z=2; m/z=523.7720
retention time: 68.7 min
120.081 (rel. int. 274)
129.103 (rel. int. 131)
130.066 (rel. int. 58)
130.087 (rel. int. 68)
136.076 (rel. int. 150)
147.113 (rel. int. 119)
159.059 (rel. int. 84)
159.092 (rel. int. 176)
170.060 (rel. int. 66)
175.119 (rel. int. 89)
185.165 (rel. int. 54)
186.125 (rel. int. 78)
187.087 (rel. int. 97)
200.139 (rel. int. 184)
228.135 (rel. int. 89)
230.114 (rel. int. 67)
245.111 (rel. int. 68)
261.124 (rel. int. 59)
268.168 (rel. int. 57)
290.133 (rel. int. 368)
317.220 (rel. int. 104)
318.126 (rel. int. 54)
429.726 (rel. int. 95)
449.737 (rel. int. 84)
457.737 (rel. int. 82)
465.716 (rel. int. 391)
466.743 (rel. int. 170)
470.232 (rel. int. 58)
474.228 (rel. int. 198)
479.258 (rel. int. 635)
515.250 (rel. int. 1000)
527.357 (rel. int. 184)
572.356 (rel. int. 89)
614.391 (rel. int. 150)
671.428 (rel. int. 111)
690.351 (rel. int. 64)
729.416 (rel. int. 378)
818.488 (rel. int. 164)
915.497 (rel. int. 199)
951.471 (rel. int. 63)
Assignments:
147.11: y1
317.22: y3
527.36: y5
614.39: y6
729.42: y7
915.50: y8
318.13: b2
129.10: y1-H2O
130.09: y1-NH3
449.74: y8-NH3 2+
290.13: a2
268.17: PIG internal
159.09: immonium W
Proposed peptide: MWDSPIGLK
ID confidence: high, 99%
Other contenders: -
PTMs: none
Chemical formula: C48H75N11O13S
Calculated monoisotopic mass: 1045.5267 Da
Measured neutral mass: 1045.529 Da
Order not shown by the fragments: P5-I6, G7-L8

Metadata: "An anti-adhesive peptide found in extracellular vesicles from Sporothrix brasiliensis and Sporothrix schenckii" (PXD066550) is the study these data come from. The analysed material came from Sporothrix sp. Digestion: trypsin. Measured on Orbitrap Exploris 480 (HCD).